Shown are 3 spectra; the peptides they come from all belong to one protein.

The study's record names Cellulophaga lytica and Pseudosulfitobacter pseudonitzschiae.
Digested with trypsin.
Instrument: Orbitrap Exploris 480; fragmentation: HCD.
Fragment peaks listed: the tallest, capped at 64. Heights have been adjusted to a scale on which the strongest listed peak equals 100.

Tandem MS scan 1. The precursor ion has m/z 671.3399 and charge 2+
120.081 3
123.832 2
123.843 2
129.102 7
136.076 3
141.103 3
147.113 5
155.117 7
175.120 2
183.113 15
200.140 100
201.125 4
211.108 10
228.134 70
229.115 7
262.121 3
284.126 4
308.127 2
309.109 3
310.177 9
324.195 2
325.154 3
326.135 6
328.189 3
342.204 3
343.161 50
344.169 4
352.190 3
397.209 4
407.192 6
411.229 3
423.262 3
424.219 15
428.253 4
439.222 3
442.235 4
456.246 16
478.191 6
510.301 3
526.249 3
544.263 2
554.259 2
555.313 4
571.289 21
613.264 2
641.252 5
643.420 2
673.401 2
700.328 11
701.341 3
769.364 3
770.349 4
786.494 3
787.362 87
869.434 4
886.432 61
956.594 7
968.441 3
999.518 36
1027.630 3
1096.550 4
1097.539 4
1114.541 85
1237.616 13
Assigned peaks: 147.11 -> y1 +K, 310.18 -> y2 +Y, 424.22 -> y3 +N, 571.29 -> y4 +F, 700.33 -> y5 +E, 787.36 -> y6 +S, 886.43 -> y7 +V, 999.52 -> y8 +L, 1114.54 -> y9 +D, 228.13 -> b2 +NL, 343.16 -> b3 +D, 456.25 -> b4 +L, 555.31 -> b5 +V, 129.10 -> y1-H2O, 407.19 -> y3-NH3, 554.26 -> y4-NH3, 211.11 -> b2-NH3, 325.15 -> b3-H2O, 326.14 -> b3-NH3, 439.22 -> b4-NH3, 200.14 -> a2, 428.25 -> a4, 262.12 -> internal FN, 328.19 -> internal DLV, 342.20 -> internal LDL, 478.19 -> internal SEFN, 120.08 -> imm. F, 136.08 -> imm. Y
Ranked matches: {"NLDLVSEFNYK": 0.99}

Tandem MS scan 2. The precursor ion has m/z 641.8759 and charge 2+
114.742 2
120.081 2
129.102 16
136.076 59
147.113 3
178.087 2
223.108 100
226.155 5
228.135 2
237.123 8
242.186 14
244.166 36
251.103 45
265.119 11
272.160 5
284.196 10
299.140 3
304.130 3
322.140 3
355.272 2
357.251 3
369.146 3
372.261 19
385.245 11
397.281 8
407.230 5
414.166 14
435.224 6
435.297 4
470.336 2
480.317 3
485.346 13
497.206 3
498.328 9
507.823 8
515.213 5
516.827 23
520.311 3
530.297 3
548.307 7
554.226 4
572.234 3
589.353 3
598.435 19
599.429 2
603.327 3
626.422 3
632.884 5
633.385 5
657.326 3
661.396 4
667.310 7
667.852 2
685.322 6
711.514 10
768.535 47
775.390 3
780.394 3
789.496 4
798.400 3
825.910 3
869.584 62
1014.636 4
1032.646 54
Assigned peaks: 147.11 -> y1 +K, 244.17 -> y2 +P, 372.26 -> y3 +K, 485.35 -> y4 +L, 598.44 -> y5 +I, 711.51 -> y6 +L, 768.54 -> y7 +G, 869.58 -> y8 +T, 435.30 -> y8²⁺, 1032.65 -> y9 +Y, 516.83 -> y9²⁺, 251.10 -> b2 +SY, 414.17 -> b3 +Y, 515.21 -> b4 +T, 572.23 -> b5 +G, 685.32 -> b6 +L, 798.40 -> b7 +I, 129.10 -> y1-H2O, 226.16 -> y2-H2O, 1014.64 -> y9-H2O, 507.82 -> y9-H2O²⁺, 589.35 -> y10-H2O²⁺, 497.21 -> b4-H2O, 554.23 -> b5-H2O, 667.31 -> b6-H2O, 780.39 -> b7-H2O, 223.11 -> a2, 657.33 -> a6, 237.12 -> internal YT-CO, 242.19 -> internal LK, 265.12 -> internal YT, 272.16 -> internal TGL, 284.20 -> internal GLI, 304.13 -> internal YTG-H2O, 322.14 -> internal YTG, 355.27 -> internal ILK, 385.25 -> internal TGLI, 397.28 -> internal GLIL, 435.22 -> internal YTGL, 136.08 -> imm. Y
Ranked matches: {"SYYTGLILKPK": 0.99}

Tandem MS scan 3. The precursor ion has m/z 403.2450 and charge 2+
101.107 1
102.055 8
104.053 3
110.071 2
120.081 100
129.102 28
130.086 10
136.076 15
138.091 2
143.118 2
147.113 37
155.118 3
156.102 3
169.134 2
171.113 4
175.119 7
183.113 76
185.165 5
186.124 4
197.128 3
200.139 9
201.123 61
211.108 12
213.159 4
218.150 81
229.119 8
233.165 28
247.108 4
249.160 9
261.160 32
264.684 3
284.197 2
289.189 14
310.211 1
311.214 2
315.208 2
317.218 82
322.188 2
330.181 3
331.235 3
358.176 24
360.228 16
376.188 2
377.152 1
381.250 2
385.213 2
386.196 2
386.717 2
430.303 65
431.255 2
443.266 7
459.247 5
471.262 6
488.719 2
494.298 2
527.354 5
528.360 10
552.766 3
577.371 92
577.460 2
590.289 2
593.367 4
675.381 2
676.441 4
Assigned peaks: 147.11 -> y1 +K, 218.15 -> y2 +A, 317.22 -> y3 +V, 430.30 -> y4 +L, 577.37 -> y5 +F, 289.19 -> y5²⁺, 676.44 -> y6 +V, 229.12 -> b2 +EV, 376.19 -> b3 +F, 129.10 -> y1-H2O, 130.09 -> y1-NH3, 200.14 -> y2-H2O, 211.11 -> b2-H2O, 358.18 -> b3-H2O, 471.26 -> b4-H2O, 102.06 -> a1, 201.12 -> a2, 143.12 -> internal VA-CO, 171.11 -> internal VA, 185.17 -> internal LV-CO, 213.16 -> internal LV, 233.17 -> internal FL-CO, 261.16 -> internal FL, 284.20 -> internal LVA, 360.23 -> internal VFL, 101.11 -> imm. K, 120.08 -> imm. F
Ranked matches: {"EVFLVAK": 0.99}

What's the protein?
Uncharacterized protein (Celly_1607, F0RA87, Cellulophaga lytica).

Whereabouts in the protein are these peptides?
SYYTGLILKPK (56-66), NLDLVSEFNYK (76-86), EVFLVAK (226-232).

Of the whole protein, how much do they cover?
The protein has 514 residues and they cover 29 of them (6%).